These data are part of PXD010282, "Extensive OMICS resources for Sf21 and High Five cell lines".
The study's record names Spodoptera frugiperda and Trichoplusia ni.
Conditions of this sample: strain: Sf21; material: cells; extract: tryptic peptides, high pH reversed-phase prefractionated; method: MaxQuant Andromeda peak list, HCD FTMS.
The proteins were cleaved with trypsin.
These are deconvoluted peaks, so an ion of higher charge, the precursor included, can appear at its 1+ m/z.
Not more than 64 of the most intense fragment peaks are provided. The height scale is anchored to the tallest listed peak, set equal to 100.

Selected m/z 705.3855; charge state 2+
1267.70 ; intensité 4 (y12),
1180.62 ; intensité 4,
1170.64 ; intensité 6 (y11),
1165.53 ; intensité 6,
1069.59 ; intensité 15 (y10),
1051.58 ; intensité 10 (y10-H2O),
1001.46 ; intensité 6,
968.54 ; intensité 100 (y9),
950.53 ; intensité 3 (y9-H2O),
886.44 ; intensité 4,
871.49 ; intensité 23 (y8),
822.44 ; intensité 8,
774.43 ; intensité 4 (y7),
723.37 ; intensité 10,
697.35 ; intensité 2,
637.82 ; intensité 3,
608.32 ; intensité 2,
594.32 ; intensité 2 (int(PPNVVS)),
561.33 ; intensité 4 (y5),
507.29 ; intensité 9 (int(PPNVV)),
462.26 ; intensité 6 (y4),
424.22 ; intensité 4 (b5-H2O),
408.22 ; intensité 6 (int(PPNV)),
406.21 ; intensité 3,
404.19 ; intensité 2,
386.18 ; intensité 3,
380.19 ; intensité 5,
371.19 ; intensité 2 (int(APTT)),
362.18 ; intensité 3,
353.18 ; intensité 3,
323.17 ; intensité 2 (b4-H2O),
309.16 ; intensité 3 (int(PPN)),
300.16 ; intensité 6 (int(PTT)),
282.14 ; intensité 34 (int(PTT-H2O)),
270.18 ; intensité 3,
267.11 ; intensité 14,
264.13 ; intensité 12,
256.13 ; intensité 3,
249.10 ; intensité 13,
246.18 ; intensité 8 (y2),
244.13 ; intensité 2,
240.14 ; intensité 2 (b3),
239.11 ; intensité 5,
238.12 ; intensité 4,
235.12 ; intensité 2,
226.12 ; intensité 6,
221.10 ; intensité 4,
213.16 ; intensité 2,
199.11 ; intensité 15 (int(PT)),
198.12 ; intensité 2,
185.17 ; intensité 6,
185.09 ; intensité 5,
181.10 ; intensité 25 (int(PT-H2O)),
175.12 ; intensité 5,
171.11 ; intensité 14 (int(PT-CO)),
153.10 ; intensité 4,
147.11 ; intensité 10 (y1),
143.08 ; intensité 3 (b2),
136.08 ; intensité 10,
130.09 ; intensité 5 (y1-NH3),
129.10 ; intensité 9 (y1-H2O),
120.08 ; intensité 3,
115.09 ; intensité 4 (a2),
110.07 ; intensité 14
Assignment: AAPTTPPNVVSEVK (99%)
Mods: none | Theoretical neutral mass: 1408.7562 Da | Precursor mass error: +0.2 ppm | Matched intensity: 65% | Backbone bonds with an ion: 10 of 13 | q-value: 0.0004 | Precursor neutral mass: 1408.756 Da | Order not shown by the fragments: N8-V9, S11-E12